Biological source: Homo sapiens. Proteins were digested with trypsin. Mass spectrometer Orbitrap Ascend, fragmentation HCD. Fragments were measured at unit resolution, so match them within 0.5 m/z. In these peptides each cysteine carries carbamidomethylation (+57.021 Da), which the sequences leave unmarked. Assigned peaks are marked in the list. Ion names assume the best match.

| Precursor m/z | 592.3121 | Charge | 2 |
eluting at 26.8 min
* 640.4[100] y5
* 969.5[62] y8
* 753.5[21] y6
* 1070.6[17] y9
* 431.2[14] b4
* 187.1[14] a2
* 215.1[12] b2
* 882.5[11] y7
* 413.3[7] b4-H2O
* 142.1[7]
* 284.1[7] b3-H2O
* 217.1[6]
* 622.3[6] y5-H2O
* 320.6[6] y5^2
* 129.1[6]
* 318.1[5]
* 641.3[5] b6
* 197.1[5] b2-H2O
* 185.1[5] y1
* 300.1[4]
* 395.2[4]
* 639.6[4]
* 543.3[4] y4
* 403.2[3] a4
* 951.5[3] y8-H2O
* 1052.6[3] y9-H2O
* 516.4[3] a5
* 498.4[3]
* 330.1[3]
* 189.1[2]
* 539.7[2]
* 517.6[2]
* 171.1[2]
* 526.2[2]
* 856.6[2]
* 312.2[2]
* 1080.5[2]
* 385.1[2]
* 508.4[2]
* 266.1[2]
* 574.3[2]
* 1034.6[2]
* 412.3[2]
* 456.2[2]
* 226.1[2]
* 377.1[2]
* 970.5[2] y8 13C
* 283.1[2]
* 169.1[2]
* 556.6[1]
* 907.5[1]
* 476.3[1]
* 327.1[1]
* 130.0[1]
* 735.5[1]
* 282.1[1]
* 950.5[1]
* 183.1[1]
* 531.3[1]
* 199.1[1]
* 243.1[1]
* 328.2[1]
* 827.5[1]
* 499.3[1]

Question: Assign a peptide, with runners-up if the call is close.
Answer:
* ITSEIPQTER[Label:13C(6)15N(4)] | confident

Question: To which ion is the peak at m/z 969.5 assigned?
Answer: m/z 969.5 is due to y8, that is, the last 8 residues (SEIPQTER), charge 1+.